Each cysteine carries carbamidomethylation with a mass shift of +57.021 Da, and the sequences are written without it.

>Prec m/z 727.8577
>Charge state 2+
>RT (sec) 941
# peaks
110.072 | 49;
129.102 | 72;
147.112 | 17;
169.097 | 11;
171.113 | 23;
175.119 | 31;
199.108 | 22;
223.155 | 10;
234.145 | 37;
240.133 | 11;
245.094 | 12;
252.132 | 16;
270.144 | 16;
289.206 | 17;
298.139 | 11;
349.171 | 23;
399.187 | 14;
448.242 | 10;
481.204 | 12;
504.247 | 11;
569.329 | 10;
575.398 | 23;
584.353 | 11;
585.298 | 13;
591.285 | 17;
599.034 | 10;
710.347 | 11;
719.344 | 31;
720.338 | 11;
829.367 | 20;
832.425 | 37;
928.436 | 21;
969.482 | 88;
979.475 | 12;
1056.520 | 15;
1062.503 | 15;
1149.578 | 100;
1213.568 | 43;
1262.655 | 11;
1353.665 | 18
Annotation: 129.102 -> y_1-H2O | 110.072 -> immonium H | 234.145 -> y_2 | 719.344 -> precursor-NH3^2+ | 171.113 -> a_2 | 349.171 -> y_3 | 199.108 -> b_2 | 928.436 -> y_8 | 829.367 -> y_7 | 1353.665 -> y_12 | 147.112 -> y_1 | 270.144 -> b_3 | 252.132 -> b_3-H2O | 1056.520 -> y_9 | 399.187 -> b_4 | 585.298 -> y_5 | 481.204 -> int VDEH | 504.247 -> b_9^2+ | 298.139 -> int PAE | 448.242 -> y_4
Leading candidate: TPAEKVDEHVDSK
Reliability: high, 99%
Elemental formula: C61H99N17O24 | Monoisotopic mass: 1453.7049 Da | Precursor mass error: -2.8 ppm | Intensity explained: 48% | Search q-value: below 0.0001 | Protein's organism: Schistosoma mansoni | Neutral mass: 1453.701 Da
Likely co-fragmented peptide: KLPM(ox)HLQSSQNR, charge 2, m/z 727.88; its peaks: 175.119 -> y_1 | 591.285 -> y_5 | 832.425 -> y_7 | 969.482 -> y_8 | 1213.568 -> y_10

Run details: The sample is from Schistosoma mansoni. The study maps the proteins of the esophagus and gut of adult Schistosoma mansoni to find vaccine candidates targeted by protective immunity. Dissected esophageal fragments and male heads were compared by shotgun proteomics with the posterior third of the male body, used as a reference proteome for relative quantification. Sample conditions: material: male head; time: adult, 45 days after mouse infection; sex: male. The digesting enzyme was trypsin.